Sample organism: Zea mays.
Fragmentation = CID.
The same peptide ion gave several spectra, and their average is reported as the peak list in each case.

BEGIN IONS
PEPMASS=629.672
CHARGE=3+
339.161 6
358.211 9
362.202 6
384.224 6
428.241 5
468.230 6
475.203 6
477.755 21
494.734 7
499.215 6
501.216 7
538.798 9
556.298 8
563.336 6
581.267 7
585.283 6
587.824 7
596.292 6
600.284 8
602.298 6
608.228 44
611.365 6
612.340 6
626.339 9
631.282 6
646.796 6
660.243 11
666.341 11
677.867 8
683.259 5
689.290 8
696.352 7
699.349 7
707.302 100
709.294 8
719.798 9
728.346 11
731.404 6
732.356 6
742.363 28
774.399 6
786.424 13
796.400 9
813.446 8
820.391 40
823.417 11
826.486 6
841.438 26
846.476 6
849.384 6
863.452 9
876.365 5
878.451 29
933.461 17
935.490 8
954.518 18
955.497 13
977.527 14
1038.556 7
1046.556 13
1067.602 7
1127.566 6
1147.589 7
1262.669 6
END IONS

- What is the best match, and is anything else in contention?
  LQSVQADVLLLVSC[+57.0215]ADR
Confidence: almost certain

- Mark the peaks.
  - b_4, 428.241
- b_5, 556.298
- y_5, 608.228
- y_12 2+, 666.341
- y_6-H2O, 689.290
- y_6, 707.302
- b_7, 742.363
- y_7, 820.391
- y_15 2+, 823.417
- b_8, 841.438
- y_16-H2O 2+, 878.451
- y_8, 933.461
- b_9, 954.518
- y_9, 1046.556
- b_10, 1067.602

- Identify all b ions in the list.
  b4, b5, b7, b8, b9 and b10.

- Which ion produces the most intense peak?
  The peak at m/z 707.302 belongs to y_6, i.e. the last 6 residues (VSCADR), charge 1+.

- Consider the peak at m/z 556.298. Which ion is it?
  The ion b_5 accounts for m/z 556.298: the first 5 residues (LQSVQ), charge 1+.

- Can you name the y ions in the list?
  y5, y6, y7, y8, y9, y12 and y15.